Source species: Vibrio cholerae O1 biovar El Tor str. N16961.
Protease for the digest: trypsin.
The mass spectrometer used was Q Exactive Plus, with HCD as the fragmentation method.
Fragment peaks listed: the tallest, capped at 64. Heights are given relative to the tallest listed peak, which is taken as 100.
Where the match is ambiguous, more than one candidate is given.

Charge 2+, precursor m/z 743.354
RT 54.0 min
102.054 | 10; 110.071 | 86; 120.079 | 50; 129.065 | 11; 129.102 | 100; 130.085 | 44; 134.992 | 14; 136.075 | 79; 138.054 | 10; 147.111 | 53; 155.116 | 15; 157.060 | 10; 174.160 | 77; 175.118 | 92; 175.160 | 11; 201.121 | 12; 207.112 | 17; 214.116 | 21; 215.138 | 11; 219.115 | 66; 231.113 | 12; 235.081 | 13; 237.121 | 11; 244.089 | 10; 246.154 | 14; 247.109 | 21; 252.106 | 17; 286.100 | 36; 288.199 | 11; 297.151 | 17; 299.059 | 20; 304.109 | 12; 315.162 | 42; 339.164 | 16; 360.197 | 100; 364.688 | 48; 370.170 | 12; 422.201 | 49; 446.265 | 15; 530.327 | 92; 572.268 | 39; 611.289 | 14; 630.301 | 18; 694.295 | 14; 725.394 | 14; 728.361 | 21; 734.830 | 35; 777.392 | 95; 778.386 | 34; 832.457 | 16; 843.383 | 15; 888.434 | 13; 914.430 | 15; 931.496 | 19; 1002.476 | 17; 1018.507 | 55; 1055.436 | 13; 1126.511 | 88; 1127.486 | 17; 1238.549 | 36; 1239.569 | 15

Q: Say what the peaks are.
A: 175.118 [y(1)]; 214.116 [b(2)]; 246.154 [y(2)]; 297.151 [b(3)-H2O]; 315.162 [b(3)]; 360.197 [y(3)]; 364.688 [y(6)++]; 422.201 [y(7)++]; 572.268 [y(5)]; 728.361 [y(6)]; 734.830 [p-NH3++]; 843.383 [y(7)]; 914.430 [b(8)]; 1055.436 [y(9)-NH3]; 1126.511 [b(10)]

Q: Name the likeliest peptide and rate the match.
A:
1. VNTVNDDRPDNAR (confidence 0.99)

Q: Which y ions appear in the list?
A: y1, y2, y3, y5, y6 and y7.